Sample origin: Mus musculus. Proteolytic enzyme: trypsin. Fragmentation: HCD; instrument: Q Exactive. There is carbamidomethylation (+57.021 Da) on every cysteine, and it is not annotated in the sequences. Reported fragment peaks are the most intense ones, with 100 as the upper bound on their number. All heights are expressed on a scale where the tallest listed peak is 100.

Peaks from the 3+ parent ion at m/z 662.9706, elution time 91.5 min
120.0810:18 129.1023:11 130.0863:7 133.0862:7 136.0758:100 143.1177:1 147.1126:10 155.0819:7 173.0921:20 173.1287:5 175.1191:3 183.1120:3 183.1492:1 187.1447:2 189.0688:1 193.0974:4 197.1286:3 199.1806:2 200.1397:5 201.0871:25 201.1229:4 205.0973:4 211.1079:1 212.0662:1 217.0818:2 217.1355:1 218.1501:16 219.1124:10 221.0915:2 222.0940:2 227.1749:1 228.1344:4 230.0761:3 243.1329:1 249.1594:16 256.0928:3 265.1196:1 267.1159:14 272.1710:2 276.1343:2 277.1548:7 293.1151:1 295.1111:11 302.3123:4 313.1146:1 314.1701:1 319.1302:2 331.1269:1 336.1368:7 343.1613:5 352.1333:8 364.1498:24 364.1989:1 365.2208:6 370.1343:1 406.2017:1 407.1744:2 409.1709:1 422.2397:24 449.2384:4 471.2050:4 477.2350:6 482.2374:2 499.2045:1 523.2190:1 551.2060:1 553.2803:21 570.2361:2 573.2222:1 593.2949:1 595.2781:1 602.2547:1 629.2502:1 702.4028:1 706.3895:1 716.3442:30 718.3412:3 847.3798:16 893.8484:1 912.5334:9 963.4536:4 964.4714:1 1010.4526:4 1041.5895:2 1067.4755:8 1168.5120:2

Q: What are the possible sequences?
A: AEYILNDTGYMYMGFAK, 0.99

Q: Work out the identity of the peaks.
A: 120.0810 Imm-F, 129.1023 y1-H2O, 130.0863 y1-NH3, 136.0758 Imm-Y, 147.1126 y1, 173.0921 a2, 183.1120 y3++, 189.0688 internal-MG, 193.0974 internal-GY-CO, 199.1806 internal-IL-CO, 200.1397 y2-H2O, 201.0871 b2, 201.1229 y2-NH3, 205.0973 internal-GF, 217.0818 internal-DT, 218.1501 y2, 219.1124 internal-FA, 221.0915 internal-GY, 227.1749 internal-IL, 228.1344 internal-LN, 230.0761 internal-ND, 249.1594 internal-YI-CO, 265.1196 internal-EY-CO, 267.1159 internal-YM-CO, 276.1343 internal-GFA, 277.1548 internal-YI, 293.1151 internal-EY, 295.1111 internal-YM, 313.1146 internal-NDT-H2O, 331.1269 internal-NDT, 336.1368 internal-MGF, 343.1613 internal-LND, 352.1333 internal-GYM, 364.1498 b3, 365.2208 y3, 407.1744 internal-MGFA, 422.2397 y4, 449.2384 a4, 477.2350 b4, 499.2045 internal-YMGF, 553.2803 y5, 716.3442 y6, 847.3798 y7, 1010.4526 y8, 1067.4755 y9, 1168.5120 y10

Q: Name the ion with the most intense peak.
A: That peak, m/z 136.0758, is Imm-Y: the immonium ion of tyrosine.

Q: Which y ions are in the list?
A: y1, y2, y3, y4, y5, y6, y7, y8, y9 and y10.

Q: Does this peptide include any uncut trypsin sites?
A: Missed cleavages: none.

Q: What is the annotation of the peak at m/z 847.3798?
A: m/z 847.3798 is labelled y7, which refers to the last 7 residues (MYMGFAK), charge 1+.